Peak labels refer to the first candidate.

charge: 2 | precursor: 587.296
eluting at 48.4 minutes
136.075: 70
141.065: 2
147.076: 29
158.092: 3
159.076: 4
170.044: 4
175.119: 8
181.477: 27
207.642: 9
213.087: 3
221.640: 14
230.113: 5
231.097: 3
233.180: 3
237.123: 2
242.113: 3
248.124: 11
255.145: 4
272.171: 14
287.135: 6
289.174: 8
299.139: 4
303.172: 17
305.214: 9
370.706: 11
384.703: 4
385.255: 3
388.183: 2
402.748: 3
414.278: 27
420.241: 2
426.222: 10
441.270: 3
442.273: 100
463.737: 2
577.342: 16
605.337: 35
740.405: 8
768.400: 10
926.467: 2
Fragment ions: {"147.08": "y1", "248.12": "y2", "442.27": "b1", "605.34": "b2", "768.40": "b3", "926.47": "b5", "463.74": "b5++", "230.11": "y2-H2O", "231.10": "y2-NH3", "287.14": "y3-H2O", "388.18": "y4-H2O", "426.22": "b4-H2O++", "414.28": "a1", "577.34": "a2", "740.41": "a3", "141.07": "TG-H2O internal", "159.08": "TG internal", "136.08": "imm(Y)", "305.21": "whole tag"}
Candidates:
1) (tmtpro)-HYYTGTQ, 0.95
Modifications: a TMTpro tag on the N-terminus | Share of listed intensity explained: 70% | Protein match: ADP-ribosylation factor 6 (ARF6, P62330) | Residues: 76-82 | Species: Homo sapiens | Observed mass: 1172.577 Da | Peptide ends: one end was not made by the enzyme | Order taken from the database: T4-G5

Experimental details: Species in the dataset: Homo sapiens and Mus musculus. The sample: run type: fraction series; material: hippocampus; tmt channels: wild type and Crbn knockout mice (4 each); fraction: 14. Proteins were subjected to digestion with trypsin. Fragment spectra were generated by HCD and measured on Orbitrap Eclipse.